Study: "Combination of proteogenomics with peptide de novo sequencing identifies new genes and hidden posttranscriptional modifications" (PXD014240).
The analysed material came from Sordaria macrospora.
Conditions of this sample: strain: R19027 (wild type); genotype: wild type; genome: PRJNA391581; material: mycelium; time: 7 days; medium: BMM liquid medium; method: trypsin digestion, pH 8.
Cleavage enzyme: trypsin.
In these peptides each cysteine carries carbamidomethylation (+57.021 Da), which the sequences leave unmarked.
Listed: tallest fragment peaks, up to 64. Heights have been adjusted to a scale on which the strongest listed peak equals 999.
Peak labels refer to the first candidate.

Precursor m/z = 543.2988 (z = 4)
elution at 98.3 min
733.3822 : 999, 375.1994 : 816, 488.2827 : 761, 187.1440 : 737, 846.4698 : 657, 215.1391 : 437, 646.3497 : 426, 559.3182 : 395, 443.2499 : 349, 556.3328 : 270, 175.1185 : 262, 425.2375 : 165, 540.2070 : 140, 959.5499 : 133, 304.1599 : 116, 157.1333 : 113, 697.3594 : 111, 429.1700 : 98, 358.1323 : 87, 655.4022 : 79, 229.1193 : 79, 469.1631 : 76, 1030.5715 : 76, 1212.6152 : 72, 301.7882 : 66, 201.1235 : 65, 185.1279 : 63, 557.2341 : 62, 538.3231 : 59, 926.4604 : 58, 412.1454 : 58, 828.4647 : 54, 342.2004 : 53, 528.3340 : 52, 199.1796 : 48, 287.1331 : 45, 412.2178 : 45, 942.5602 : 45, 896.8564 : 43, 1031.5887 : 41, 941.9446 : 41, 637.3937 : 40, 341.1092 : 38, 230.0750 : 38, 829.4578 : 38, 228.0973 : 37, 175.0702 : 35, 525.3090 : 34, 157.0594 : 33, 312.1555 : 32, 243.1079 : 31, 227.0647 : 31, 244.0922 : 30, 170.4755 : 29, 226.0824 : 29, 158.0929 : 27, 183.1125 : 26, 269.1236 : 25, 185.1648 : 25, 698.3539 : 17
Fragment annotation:
175.1185: y1 +R
304.1599: y2 +E
375.1994: y3 +A
488.2827: y4 +I
559.3182: y5 +A
646.3497: y6 +S
733.3822: y7 +S
846.4698: y8 +L
959.5499: y9 +L
215.1391: b2 +TL
443.2499: b4 +LD
556.3328: b5 +L
655.4022: b6 +V
158.0929: y1-NH3
287.1331: y2-NH3
828.4647: y8-H2O
425.2375: b4-H2O
538.3231: b5-H2O
637.3937: b6-H2O
187.1440: a2
528.3340: a5
157.0594: internal SS-H2O
157.1333: internal AL-CO
175.0702: internal SS
183.1125: internal LS-H2O
185.1279: internal AL
201.1235: internal LS
229.1193: internal LD
230.0750: internal DN
243.1079: internal NQ
244.0922: internal QD
342.2004: internal LLD
358.1323: internal QDN
429.1700: internal DNQA
Proposed peptide: TLLDLVQDNQALLSSAIAER, very high
Modifications: none | Precursor error: +0.9 ppm | Backbone bonds with an ion: 13 of 19 | From protein: Mannose-6-phosphate isomerase (SMACR_06928, A0A8S8ZS65) | Protein's organism: Sordaria macrospora | Neutral mass: 2169.166 Da | Order taken from the database: T1-L2, L3-D4, Q7-A11